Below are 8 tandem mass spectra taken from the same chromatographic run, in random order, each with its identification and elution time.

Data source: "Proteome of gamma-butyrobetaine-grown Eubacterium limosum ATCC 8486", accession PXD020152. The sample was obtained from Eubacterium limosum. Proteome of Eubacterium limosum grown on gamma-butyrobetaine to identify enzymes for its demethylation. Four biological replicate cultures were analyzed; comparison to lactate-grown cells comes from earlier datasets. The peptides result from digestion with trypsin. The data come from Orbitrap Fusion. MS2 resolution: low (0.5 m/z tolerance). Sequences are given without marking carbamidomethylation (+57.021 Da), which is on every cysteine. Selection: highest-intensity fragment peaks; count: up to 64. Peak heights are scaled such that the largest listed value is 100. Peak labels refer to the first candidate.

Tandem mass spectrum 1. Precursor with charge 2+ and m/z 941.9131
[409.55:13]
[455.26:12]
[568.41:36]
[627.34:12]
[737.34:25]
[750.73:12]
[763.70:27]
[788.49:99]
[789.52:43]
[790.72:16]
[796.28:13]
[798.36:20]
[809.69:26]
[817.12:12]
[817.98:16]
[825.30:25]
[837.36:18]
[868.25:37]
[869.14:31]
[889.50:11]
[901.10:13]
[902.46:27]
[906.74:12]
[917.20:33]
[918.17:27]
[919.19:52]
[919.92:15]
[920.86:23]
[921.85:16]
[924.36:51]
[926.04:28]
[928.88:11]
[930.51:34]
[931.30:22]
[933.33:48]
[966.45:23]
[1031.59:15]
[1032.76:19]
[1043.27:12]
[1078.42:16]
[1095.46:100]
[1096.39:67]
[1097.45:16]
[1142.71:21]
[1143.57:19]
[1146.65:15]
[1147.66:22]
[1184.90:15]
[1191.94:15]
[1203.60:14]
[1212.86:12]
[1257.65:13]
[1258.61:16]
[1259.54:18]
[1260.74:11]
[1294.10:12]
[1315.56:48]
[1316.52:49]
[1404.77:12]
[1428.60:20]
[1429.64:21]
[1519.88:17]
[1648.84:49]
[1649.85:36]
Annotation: {"y7": 737.34, "y9 +ND": 966.45, "y10 +E": 1095.46, "y11 +Y": 1258.61, "y12 +G": 1315.56, "y13 +L": 1428.60, "b4": 455.26, "b5 +L": 568.41, "b7 +GY": 788.49, "b9 +EN": 1031.59, "b10 +D": 1146.65, "b11 +G": 1203.60, "b13 +SN": 1404.77, "b14 +D": 1519.88, "b15 +E": 1648.84, "y10-17": 1078.42, "parent-18^2": 933.33, "b7 13C": 789.52, "y10 13C": 1096.39, "y12 13C": 1316.52, "y13 13C": 1429.64, "b15 13C": 1649.85}
ID: ILDLLGYENDGSNDESE, very high, 99%
Retention time: 34.6 min

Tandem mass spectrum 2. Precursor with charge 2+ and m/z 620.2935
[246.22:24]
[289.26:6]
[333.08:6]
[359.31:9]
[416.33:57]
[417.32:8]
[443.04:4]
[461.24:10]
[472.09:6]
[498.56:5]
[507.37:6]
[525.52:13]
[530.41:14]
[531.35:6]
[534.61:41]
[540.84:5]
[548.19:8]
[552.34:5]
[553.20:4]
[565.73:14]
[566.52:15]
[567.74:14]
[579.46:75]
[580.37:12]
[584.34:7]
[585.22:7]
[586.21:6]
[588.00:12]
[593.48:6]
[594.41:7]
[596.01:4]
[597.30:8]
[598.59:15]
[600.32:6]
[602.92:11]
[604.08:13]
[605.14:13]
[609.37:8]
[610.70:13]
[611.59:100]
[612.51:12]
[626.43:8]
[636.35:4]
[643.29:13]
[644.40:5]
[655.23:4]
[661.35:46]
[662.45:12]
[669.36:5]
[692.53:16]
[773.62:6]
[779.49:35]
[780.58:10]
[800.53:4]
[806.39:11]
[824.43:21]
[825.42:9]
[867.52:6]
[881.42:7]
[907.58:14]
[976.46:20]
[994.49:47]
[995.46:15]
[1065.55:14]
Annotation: {"y2 +AR": 246.22, "y3 +I": 359.31, "y4 +G": 416.33, "y5 +Y": 579.46, "y6 +I": 692.53, "y7 +S": 779.49, "y8 +Q": 907.58, "y9^2 +C": 534.61, "b3 +GDC": 333.08, "b4 +Q": 461.24, "b5 +S": 548.19, "b6 +I": 661.35, "b7 +Y": 824.43, "b8 +G": 881.42, "b9 +I": 994.49, "b10 +A": 1065.55, "y9-18^2": 525.52, "b6-18": 643.29, "b7-18": 806.39, "b9-18": 976.46, "parent-18^2": 611.59, "y4 13C": 417.32, "y5 13C": 580.37, "b6 13C": 662.45, "y7 13C": 780.58, "b7 13C": 825.42, "b9 13C": 995.46}
ID: GDCQSIYGIAR, very high, 99%
Retention time: 25.5 min

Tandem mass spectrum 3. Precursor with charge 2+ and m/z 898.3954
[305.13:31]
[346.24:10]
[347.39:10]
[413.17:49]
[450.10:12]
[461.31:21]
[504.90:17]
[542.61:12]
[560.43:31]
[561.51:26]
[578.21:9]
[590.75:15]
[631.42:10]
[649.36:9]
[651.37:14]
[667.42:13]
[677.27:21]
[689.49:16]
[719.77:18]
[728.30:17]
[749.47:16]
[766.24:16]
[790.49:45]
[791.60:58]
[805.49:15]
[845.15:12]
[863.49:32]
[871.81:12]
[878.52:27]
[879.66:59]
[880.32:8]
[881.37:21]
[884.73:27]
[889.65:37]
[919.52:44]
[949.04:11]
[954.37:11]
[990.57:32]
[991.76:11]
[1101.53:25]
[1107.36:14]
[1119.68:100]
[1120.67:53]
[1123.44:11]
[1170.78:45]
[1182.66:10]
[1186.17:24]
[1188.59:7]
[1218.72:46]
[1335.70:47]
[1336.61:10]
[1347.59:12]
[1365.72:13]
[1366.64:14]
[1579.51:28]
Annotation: {"y4": 461.31, "y6 +VE": 689.49, "y7 +T": 790.49, "y8 +E": 919.52, "y9 +A": 990.57, "y10 +E": 1119.68, "y10^2": 560.43, "y11 +V": 1218.72, "y12 +F": 1365.72, "y14^2 +ED": 805.49, "b5": 578.21, "b6 +V": 677.27, "b12": 1335.70, "y10-18": 1101.53, "b4-18": 413.17, "b11-18": 1188.59, "a6": 649.36, "parent-18^2": 889.65, "y9 13C": 991.76, "y10 13C": 1120.67, "b12 13C": 1336.61, "y12 13C": 1366.64}
ID: EGEDFVEAETVEEANK, very high, 99%
Retention time: 27.3 min

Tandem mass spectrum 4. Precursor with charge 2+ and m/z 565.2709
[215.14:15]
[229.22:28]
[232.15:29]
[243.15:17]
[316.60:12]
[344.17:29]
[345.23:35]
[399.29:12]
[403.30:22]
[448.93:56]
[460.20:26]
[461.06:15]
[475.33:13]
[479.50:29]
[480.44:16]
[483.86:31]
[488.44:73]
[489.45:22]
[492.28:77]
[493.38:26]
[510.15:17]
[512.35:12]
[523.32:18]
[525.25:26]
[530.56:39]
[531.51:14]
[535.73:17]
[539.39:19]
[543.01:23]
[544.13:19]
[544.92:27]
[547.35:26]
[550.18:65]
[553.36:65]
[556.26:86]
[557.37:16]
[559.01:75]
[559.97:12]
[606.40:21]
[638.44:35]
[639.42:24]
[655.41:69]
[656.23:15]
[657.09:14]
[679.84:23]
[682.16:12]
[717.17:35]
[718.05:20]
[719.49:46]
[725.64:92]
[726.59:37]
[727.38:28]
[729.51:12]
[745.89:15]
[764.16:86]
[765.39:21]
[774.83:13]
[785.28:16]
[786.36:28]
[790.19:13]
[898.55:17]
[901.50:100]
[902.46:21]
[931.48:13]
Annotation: {"y2 +GR": 232.15, "y3 +I": 345.23, "y4 +F": 492.28, "y5 +Y": 655.41, "y6 +M": 786.36, "y7 +D": 901.50, "b2 +ID": 229.22, "b3 +D": 344.17, "b6 +MYF": 785.28, "b7 +I": 898.55, "y2-17": 215.14, "y4-17 or b4": 475.33, "parent-18^2": 556.26, "y4 13C": 493.38, "y5 13C": 656.23, "y7 13C": 902.46}
ID: IDDMYFIGR, very high, 99%
Retention time: 30.8 min

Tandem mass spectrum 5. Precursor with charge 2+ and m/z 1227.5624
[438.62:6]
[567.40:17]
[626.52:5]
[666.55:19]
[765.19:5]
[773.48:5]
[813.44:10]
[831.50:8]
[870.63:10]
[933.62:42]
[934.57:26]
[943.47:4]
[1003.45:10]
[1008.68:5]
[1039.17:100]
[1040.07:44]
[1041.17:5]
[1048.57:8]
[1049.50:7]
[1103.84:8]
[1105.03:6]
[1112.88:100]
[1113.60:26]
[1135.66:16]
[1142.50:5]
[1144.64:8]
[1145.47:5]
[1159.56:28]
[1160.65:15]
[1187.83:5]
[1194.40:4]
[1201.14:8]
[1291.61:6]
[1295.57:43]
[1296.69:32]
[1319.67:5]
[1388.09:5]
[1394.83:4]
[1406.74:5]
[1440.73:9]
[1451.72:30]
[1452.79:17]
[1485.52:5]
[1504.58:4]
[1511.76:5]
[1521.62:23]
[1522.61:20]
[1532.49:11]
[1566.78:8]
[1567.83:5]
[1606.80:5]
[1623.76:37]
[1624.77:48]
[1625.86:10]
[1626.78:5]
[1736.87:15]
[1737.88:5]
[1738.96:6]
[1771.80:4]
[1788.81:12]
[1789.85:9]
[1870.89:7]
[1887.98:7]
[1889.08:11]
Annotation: {"y5": 567.40, "y6 +V": 666.55, "y10": 1048.57, "y11 +S": 1135.66, "y12 +C": 1295.57, "y13 +V": 1394.83, "y14 +G": 1451.72, "y15 +D": 1566.78, "y16 +G": 1623.76, "y17 +L": 1736.87, "y20^2 +PNE": 1039.17, "y21^2 +F": 1112.88, "b7": 831.50, "b9 +GD": 1003.45, "b11 +GV": 1159.56, "b12 +C": 1319.67, "b13 +S": 1406.74, "b14 +D": 1521.62, "b17 +PAV": 1788.81, "b18 +V": 1887.98, "y16-17": 1606.80, "y21-18^2": 1103.84, "b7-18": 813.44, "b11-17": 1142.50, "b14-17": 1504.58, "b17-17": 1771.80, "b18-17": 1870.89, "a12": 1291.61, "y9 or y18^2": 933.62, "b11 13C": 1160.65, "y12 13C": 1296.69, "y14 13C": 1452.79, "b14 13C": 1522.61, "y15 13C": 1567.83, "y17 13C": 1737.88, "b17 13C": 1789.85}
ID: TEFPNELGDGVCSDPAVVEAYGK, very high, 99%
Retention time: 31.4 min

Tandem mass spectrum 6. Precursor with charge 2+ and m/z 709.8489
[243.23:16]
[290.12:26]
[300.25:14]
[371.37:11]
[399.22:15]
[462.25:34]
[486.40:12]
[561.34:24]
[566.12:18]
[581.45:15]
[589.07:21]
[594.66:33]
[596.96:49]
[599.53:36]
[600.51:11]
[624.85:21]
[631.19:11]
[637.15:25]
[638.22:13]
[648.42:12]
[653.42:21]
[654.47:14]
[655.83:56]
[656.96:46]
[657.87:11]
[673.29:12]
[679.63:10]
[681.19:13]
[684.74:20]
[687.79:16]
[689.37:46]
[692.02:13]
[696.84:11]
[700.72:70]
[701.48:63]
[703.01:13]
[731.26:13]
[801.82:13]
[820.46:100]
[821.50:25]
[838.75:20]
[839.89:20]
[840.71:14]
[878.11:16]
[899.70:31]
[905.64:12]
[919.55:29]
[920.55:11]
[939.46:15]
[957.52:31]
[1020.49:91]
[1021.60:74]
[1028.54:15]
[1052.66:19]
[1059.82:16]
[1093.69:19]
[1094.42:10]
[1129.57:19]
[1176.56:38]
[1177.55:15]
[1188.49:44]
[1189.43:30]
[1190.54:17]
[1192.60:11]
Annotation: {"y2 +DR": 290.12, "y4 +GD": 462.25, "y5 +V": 561.34, "y6 +Q": 689.37, "y7 +M": 820.46, "y8 +V": 919.55, "y9 +T": 1020.49, "y11 +GV": 1176.56, "y11^2": 589.07, "y12^2 +E": 653.42, "b2 +IE": 243.23, "b3 +G": 300.25, "b4 +V": 399.22, "b6 +TV": 599.53, "b9 +MQV": 957.52, "b11 +GD": 1129.57, "b6-18": 581.45, "b9-18": 939.46, "a4": 371.37, "parent-18^2": 700.72, "b6 13C": 600.51, "y7 13C": 821.50, "y8 13C": 920.55, "y9 13C": 1021.60, "y11 13C": 1177.55}
ID: IEGVTVMQVGDDR, very high, 99%
Retention time: 27.4 min

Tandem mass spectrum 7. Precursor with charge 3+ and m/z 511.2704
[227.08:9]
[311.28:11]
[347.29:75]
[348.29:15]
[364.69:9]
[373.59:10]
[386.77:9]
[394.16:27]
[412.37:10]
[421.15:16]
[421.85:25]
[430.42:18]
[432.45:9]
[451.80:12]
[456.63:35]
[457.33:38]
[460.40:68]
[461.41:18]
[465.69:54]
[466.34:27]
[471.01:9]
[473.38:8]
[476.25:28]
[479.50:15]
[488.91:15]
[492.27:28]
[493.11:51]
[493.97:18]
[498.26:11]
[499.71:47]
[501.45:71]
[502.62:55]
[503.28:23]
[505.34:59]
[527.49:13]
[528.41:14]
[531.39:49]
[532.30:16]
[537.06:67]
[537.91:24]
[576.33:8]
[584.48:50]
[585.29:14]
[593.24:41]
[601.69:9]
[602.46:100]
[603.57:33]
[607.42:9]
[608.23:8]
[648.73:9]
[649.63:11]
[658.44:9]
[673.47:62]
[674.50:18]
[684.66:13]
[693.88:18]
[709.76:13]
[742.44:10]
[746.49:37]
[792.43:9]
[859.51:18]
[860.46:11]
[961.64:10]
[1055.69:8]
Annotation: {"y3 +EAK": 347.29, "y4 +L": 460.40, "y5 +A": 531.39, "y6 +A": 602.46, "y7 +A": 673.47, "y8^2 +I": 394.16, "y15^2": 709.76, "b7": 576.33, "b9 +VA": 746.49, "b10 +I": 859.51, "b10^2": 430.42, "b11^2 +A": 465.69, "b12^2 +A": 501.45, "b13^2 +A": 537.06, "b14^2 +L": 593.24, "b16-18^2": 684.66, "b14-18^2 or y6-18": 584.48, "y4 13C": 461.41, "y5 13C": 532.30, "y6 13C": 603.57, "y7 13C": 674.50, "b10 13C": 860.46}
ID: GGSDTSAVAIAAALEAK, very high, 99%
Retention time: 31.8 min

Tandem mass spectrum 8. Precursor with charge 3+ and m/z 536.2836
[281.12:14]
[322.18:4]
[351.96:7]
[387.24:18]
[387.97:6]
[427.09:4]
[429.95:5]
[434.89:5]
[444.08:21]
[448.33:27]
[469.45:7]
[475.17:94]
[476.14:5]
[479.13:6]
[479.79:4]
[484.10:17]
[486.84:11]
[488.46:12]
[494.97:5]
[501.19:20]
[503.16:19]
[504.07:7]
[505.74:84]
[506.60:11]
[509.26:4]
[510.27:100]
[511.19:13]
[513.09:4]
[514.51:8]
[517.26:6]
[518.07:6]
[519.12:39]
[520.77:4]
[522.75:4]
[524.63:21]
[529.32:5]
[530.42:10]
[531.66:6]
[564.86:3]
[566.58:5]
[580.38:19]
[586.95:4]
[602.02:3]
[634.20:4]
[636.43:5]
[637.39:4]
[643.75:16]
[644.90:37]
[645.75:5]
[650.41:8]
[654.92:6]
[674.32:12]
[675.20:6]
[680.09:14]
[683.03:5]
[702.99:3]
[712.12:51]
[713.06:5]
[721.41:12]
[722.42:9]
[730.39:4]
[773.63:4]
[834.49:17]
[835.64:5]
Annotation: {"y4": 448.33, "y6 +SD": 650.41, "y7 +A": 721.41, "y8 +L": 834.49, "y12^2": 643.75, "y13^2 +H": 712.12, "y13^3": 475.17, "b3 +ALH": 322.18, "b6 +NTV": 636.43, "b7^2 +H": 387.24, "b8^2 +L": 444.08, "b11^2 +ASD": 580.38, "b13^2 +MG": 674.32, "parent-18^3": 530.42, "y8 13C": 835.64}
ID: ALHNTVHLASDMGIK, very high, 99%
Retention time: 25.2 min